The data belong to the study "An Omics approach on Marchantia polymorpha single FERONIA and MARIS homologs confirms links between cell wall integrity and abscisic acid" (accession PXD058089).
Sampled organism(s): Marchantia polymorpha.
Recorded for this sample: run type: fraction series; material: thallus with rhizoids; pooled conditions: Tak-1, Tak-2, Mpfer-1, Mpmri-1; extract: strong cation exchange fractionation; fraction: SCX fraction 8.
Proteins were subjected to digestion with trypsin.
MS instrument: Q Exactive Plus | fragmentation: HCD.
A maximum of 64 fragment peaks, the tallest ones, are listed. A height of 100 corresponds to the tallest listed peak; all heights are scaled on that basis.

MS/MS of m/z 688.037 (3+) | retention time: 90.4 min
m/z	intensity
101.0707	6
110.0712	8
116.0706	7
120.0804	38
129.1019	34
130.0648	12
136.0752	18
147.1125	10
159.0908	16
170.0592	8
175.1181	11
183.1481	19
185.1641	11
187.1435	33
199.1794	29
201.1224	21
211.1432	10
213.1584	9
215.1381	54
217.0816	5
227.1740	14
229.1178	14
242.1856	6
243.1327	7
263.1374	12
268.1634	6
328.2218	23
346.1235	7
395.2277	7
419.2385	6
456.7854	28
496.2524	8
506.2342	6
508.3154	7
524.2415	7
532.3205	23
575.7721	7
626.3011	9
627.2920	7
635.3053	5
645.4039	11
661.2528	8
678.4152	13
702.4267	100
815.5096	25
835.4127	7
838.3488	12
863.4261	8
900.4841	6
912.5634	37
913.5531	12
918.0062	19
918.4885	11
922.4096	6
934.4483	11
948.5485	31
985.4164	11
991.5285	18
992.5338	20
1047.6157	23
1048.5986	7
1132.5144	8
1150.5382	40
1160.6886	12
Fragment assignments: y_2 +PF 263.1374; y_3 +R 419.2385; y_4 +L 532.3205; y_5 +I 645.4039; y_6 +G 702.4267; y_7 +L 815.5096; y_8 +P 912.5634; y_8 2+ 456.7854; b_2 +VE 229.1178; b_5 +ASH 524.2415; b_8 +PEL 863.4261; b_9 +A 934.4483; b_11 +TD 1150.5382; b_11 2+ 575.7721; b_17 2+ 900.4841; b_5-H2O 506.2342; b_11-H2O 1132.5144; a_2 201.1224; a_5 496.2524; int PL-CO 183.1481; int IL-CO 199.1794; int PL 211.1432; int EL-CO 215.1381; int TD 217.0816; int IL 227.1740; int EL 243.1327; int PLG 268.1634; int PELATD 627.2920; immonium H 110.0712; immonium F 120.0804
Top candidate: VEASHPELATDPLGILRPF
Confidence: 0.99
Modified residues: none
Monoisotopic mass: 2061.0895 Da
Bond coverage: 11 of 18
Observed mass: 2061.089 Da
Peptide ends: one end was not made by the enzyme